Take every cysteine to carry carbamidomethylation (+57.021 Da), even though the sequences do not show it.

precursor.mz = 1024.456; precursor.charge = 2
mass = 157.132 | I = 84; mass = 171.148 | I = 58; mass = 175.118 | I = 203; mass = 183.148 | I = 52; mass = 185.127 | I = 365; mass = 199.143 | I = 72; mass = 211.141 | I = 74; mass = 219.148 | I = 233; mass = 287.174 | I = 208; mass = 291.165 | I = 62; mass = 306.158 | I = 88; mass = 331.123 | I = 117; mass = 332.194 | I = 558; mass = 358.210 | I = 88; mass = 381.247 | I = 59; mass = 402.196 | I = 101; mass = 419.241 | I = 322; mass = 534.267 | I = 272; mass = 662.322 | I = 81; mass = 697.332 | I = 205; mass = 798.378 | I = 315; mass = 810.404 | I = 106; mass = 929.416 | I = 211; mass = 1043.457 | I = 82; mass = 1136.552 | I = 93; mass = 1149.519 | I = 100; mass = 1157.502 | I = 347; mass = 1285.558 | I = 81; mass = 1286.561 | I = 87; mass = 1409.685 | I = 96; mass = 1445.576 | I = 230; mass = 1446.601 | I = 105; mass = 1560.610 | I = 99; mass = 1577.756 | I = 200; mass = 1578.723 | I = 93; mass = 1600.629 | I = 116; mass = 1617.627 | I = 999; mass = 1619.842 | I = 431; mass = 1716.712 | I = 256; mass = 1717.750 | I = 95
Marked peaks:
* 157.132 = a2+
* 175.118 = y1+
* 185.127 = b2+
* 306.158 = y2+
* 332.194 = b3+
* 419.241 = y3+
* 534.267 = y4+
* 697.332 = y5+
* 798.378 = y6+
* 929.416 = y7+
* 1043.457 = y8+
* 1157.502 = y9+
* 1285.558 = y10+
* 1286.561 = y10+ isotope
* 1445.576 = y11+
* 1560.610 = y12+
* 1617.627 = y13+
* 1716.712 = y14+
Proposed sequence: LAFVGDCQNNMTYDLMR, probability 0.99
Mods: only the fixed ones; Bonds covered: 15 of 16; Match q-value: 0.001; Measured neutral mass: 2046.897 Da

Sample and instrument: The proteins had been digested by trypsin. The instrument used was Q Exactive.